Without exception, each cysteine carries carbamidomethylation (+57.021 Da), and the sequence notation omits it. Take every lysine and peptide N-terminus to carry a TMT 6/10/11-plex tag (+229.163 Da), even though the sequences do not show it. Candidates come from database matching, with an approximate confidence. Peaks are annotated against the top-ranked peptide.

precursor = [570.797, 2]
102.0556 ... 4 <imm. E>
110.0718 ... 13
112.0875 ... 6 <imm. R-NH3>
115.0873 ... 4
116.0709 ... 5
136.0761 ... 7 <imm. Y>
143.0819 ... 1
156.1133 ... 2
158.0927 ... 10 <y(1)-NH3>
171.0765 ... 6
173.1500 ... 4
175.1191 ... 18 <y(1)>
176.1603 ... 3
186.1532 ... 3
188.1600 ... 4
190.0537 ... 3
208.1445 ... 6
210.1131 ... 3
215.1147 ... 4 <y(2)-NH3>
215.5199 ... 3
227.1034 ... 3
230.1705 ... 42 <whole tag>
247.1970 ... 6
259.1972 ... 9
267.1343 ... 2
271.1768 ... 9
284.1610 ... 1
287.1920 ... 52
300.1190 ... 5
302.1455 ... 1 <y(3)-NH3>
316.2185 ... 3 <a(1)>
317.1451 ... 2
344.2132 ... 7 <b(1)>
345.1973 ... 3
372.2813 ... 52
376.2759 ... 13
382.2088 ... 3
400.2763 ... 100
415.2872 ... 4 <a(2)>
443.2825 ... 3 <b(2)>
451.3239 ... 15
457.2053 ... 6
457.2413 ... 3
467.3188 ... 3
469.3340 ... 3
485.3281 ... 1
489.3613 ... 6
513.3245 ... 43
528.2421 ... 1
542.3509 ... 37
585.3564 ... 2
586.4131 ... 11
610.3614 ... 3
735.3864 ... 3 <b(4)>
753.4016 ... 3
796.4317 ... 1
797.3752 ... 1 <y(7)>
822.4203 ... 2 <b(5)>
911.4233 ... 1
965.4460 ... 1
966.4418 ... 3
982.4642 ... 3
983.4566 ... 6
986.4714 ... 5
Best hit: NVEYSSGR
Match confidence: 0.90
Runners-up: none found
PTMs: only the fixed ones
Molecular formula: C45[13C]4H78N13[15N]O17
Intensity explained: 19%
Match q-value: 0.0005
Taxon: Mus musculus
Order not shown by the fragments: E3-Y4, S6-G7

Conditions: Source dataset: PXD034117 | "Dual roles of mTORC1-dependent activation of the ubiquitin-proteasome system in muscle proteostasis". The sample was prepared from Mus musculus. Conditions of this sample: material: skeletal muscle. The digesting enzyme was trypsin. MS/MS acquired on Q Exactive HF.